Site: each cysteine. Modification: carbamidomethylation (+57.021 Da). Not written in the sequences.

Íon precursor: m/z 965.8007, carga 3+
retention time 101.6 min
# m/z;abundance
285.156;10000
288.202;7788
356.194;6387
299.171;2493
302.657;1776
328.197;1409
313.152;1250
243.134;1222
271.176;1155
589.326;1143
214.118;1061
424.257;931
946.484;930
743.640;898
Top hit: AVNALEEDYTQLTDEELRSETAELR (60%)
Neutral mass: 2894.380 Da
Fragment matches:
285.16: b3
288.20: y2
356.19: b4
299.17: internal NAL
328.20: a4
243.13: internal LE
271.18: y2-NH3
589.33: y5
214.12: internal VN

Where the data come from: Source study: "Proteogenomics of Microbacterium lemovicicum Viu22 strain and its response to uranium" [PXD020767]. Source species: Microbacterium sp. LEw-1055. Sample details: strain: Viu22. Protein digestion was performed with trypsin. Instrument | Q Exactive HF.